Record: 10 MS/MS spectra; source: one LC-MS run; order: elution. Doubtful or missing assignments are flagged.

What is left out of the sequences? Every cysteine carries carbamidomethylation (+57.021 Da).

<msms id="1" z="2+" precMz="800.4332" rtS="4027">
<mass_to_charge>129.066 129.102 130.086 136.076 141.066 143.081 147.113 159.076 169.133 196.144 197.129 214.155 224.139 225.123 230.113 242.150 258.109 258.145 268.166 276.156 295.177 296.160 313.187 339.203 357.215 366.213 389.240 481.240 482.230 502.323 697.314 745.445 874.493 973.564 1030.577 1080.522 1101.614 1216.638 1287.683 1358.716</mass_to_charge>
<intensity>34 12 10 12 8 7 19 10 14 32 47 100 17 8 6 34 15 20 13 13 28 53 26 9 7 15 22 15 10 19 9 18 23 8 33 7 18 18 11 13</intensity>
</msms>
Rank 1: QIAAN[Deamidated]AGVEGSVIIEK (confidence 99%)
Intensity explained: 80%
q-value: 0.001
Annotated peaks: y1 147.113 | y2 276.156 | y3 389.240 | y4 502.323 | y7 745.445 | y8 874.493 | y9 973.564 | y10 1030.577 | y11 1101.614 | y12 1216.638 | y13 1287.683 | y14 1358.716 | b2 242.150 | b3 313.187 | y1-H2O 129.102 | y1-NH3 130.086 | y2-H2O 258.145 | b2-H2O 224.139 | b2-NH3 225.123 | b3-H2O 295.177 | b3-NH3 296.160 | b4-H2O 366.213 | b5-H2O 481.240 | b5-NH3 482.230 | b12-H2O 1080.522 | a2 214.155 | int AG 129.066 | int AA 143.081 | int AAN[Deamidated] 258.109 | int GSVI 357.215

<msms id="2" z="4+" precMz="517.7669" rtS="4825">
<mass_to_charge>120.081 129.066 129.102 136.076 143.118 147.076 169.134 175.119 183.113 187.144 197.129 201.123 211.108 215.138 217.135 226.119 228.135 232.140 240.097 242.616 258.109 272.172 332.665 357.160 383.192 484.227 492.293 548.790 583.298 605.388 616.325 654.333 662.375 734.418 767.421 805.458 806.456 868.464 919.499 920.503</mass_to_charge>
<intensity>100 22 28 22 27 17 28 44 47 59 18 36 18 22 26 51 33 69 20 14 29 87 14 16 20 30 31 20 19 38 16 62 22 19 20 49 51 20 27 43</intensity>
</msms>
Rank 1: SSTIFPQMIGHTIAVHDGR selected as M+1 (confidence 90%)
Intensity explained: 33%
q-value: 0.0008
Annotated peaks: y1 175.119 | y2 232.140 | y4 484.227 | y4^2+ 242.616 | y5 583.298 | y6 654.333 | y7 767.421 | y8 868.464 | b3-H2O 258.109 | a2 147.076 | int PQM 357.160 | Imm-F 120.081

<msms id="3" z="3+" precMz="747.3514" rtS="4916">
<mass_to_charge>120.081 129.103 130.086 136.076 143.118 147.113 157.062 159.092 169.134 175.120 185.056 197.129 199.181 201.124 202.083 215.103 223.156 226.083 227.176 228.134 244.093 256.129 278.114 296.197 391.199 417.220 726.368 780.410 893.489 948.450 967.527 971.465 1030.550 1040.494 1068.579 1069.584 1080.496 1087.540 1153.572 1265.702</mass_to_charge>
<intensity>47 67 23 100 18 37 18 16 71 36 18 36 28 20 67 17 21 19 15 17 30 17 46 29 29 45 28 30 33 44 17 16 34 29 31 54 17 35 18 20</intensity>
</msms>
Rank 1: SNVDVANYSHIAQN[Deamidated]DLWHR (confidence 75%); or something else (confidence 25%)
Annotated peaks: y1 175.120 | y5 726.368 | y8 1040.494 | y9 1153.572 | b2 202.083 | b2-NH3 185.056 | Imm-Y 136.076 | Imm-W 159.092

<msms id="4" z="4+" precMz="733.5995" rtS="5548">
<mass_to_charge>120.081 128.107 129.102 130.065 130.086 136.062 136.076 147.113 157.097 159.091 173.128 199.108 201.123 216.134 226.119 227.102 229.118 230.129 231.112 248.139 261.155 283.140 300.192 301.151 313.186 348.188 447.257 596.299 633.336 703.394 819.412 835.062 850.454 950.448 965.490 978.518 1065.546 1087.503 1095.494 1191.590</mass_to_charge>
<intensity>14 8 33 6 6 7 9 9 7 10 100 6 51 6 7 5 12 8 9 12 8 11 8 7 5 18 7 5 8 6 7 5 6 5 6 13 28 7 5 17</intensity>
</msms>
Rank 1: SIVEPSKDTTDYEHLQHMWWVSNK selected as M+1 (confidence 90%)
Intensity explained: 67%
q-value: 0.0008
Annotated peaks: y1 147.113 | y2 261.155 | y3 348.188 | y4 447.257 | y5 633.336 | y6 819.412 | y7 950.448 | y8 1087.503 | y17^2+ 1095.494 | b2 201.123 | b3 300.192 | y1-H2O 129.102 | y1-NH3 130.086 | a2 173.128 | int EP-CO 199.108 | int SK 216.134 | int EP 227.102 | int VE 229.118 | int VSN-H2O 283.140 | int VSN 301.151 | int PSK 313.186 | Imm-Y 136.076 | Imm-W 159.091

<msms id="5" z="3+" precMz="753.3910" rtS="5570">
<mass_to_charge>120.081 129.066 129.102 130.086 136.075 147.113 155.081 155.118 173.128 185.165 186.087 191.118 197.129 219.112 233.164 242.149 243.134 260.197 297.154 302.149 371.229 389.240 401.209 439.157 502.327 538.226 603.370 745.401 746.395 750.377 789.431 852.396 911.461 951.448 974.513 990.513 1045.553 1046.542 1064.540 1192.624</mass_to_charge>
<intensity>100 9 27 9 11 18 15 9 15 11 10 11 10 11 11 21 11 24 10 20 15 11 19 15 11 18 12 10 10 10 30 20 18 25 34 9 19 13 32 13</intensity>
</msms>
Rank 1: GGSIVGEHDVIFAGQGETIEIK selected as M+2 (confidence 99%)
Intensity explained: 69%
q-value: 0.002
Annotated peaks: y1 147.113 | y2 260.197 | y3 389.240 | y4 502.327 | y5 603.370 | y7 789.431 | y9 974.513 | y10 1045.553 | y11 1192.624 | b9 852.396 | b10 951.448 | b11 1064.540 | y1-H2O 129.102 | y1-NH3 130.086 | y3-H2O 371.229 | b4-H2O 297.154 | b11-H2O 1046.542 | int AG 129.066 | int GQ 186.087 | int FA-CO 191.118 | int FA 219.112 | int IE 243.134 | int GEHD 439.157 | Imm-F 120.081

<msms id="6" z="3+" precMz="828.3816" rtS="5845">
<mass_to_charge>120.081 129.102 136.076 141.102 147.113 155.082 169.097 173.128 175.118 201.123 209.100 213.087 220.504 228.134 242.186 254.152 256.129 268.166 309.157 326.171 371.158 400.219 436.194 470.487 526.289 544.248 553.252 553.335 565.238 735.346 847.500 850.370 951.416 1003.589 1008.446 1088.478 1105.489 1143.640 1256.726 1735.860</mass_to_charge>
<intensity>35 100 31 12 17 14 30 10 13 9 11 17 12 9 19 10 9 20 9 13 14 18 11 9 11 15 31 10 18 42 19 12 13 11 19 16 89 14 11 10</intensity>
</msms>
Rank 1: LKPDIVTMDMTMPGTDGIECTR selected as M+2 (confidence 90%)
Intensity explained: 44%
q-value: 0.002
Annotated peaks: y1 175.118 | y3 436.194 | y4 565.238 | y6 735.346 | y7 850.370 | y8 951.416 | y9 1008.446 | y10 1105.489 | y10^2+ 553.252 | b2 242.186 | y10-NH3 1088.478 | y10-H2O^2+ 544.248 | int PGT 256.129 | int PDI 326.171 | int PGTD 371.158 | int PDIVT 526.289

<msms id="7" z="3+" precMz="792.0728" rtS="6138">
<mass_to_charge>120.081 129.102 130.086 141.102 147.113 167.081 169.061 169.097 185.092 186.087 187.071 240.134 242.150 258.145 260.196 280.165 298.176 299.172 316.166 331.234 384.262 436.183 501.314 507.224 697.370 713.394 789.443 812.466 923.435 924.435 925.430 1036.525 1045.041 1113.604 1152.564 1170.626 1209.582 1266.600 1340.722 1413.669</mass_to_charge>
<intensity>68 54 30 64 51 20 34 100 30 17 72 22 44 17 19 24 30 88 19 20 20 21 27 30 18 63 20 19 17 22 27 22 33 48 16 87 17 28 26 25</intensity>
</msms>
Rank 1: EGVPSIINPDDKNALEESIALK, carrying a sodium ion in place of a proton (+21.982 Da) at an undetermined site (confidence 40%); or something else (confidence 60%)
Annotated peaks: y1 147.113 | y2 260.196 | y3 331.234 | y7 789.443 | y19^2+ 1045.041 | b2 187.071 | y1-H2O 129.102 | y1-NH3 130.086 | y19-NH3^2+ 1036.525 | b2-H2O 169.061 | a3 258.145 | int PSI-H2O 280.165 | int PSI 298.176 | int NAL 299.172

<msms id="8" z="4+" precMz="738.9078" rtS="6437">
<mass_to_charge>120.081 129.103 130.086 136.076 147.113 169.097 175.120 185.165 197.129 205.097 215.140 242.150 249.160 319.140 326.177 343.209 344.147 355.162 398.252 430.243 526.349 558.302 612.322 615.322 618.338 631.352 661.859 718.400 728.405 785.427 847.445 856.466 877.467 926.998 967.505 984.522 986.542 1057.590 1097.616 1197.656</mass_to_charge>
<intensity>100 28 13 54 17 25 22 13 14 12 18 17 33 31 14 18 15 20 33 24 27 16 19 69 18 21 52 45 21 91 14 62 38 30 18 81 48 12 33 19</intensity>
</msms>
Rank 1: RAGIKPEQVDEVIFGNVIQAGLGQSPAR selected as M+3 (confidence 99%)
Intensity explained: 75%
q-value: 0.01
Annotated peaks: y1 175.120 | y3 343.209 | y4 430.243 | y5 558.302 | y6 615.322 | y7 728.405 | y8 785.427 | y9 856.466 | y10 984.522 | y11 1097.616 | b4 398.252 | b5 526.349 | b11^2+ 612.322 | b12^2+ 661.859 | b13^2+ 718.400 | b16^2+ 877.467 | b17^2+ 926.998 | b17^3+ 618.338 | y10-NH3 967.505 | int PA 169.097 | int FG 205.097 | int IQ 242.150 | int FGN 319.140 | int VDE 344.147 | int PEQ 355.162 | Imm-F 120.081

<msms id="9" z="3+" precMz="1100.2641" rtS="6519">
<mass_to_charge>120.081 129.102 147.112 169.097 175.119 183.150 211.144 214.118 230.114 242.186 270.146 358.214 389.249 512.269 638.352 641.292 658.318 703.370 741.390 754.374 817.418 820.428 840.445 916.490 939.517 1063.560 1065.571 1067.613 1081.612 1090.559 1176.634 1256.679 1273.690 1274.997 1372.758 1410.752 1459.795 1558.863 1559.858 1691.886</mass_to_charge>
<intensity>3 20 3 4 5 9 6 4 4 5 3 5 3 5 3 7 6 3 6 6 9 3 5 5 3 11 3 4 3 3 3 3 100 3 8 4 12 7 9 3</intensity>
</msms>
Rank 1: GNTATNVLKPATLETGAVVSVPIFVNQGETIR selected as M+2 (confidence 90%)
Intensity explained: 81%
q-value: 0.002
Annotated peaks: y1 175.119 | y3 389.249 | y6 703.370 | y7 817.418 | y8 916.490 | y9 1063.560 | y10 1176.634 | y11 1273.690 | y12 1372.758 | y13 1459.795 | y14 1558.863 | b7 658.318 | b14 1410.752 | b17^2+ 820.428 | y11-NH3 1256.679 | b7-NH3 641.292 | b8-NH3 754.374 | int PA 169.097 | int PI-CO 183.150 | int PI 211.144 | int NV 214.118 | int TGA 230.114 | int LK 242.186 | int PAT 270.146 | int PIF 358.214 | int PATLE 512.269 | Imm-F 120.081 | y14 isotope 1559.858

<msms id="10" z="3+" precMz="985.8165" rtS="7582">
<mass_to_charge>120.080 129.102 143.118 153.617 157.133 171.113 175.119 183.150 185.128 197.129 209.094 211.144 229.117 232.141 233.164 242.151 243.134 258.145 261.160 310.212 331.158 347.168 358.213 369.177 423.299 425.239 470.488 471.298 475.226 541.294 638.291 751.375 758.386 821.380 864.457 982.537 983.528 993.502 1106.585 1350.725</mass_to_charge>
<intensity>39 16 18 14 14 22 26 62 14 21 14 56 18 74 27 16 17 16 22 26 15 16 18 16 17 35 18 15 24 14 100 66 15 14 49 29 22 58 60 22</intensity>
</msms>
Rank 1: LFPIVDSQSSDSASLDNALELLYQDGR selected as M+2 (confidence 50%); or LFPIVDSQSSDSASLDN[Deamidated]ALELLYQDGR selected as M+1 (confidence 25%); or LFPIVDSQ[Deamidated]SSDSASLDNALELLYQDGR selected as M+1 (confidence 15%)
Either deamidation, or the instrument picked a heavier isotope.
Annotated peaks for the first candidate: y1 175.119 | y2 232.141 | y3 347.168 | y4 475.226 | y5 638.291 | y6 751.375 | y7 864.457 | y8 993.502 | y9 1106.585 | b2 261.160 | b3 358.213 | b4 471.298 | a2 233.164 | int AL-CO 157.133 | int PI-CO 183.150 | int AL 185.128 | int PI 211.144 | int LD 229.117 | int LE 243.134 | int PIV 310.212 | int PIVD 425.239 | Imm-F 120.080

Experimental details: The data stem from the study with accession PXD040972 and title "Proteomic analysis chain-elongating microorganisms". Cell pellets lysed by bead beating in TEAB/NaDOC/B-PER, TCA precipitation, reduction, alkylation, trypsin digestion, HLB SPE; nanoLC C18 (EASY-nLC 1200) with Q Exactive Plus Orbitrap, DDA top 10, label-free quantification. Conditions of this sample: organism: Clostridium kluyveri-dominated enrichment culture; material: cell pellet; medium: mineral medium. The digestion used trypsin. Fragmentation: HCD.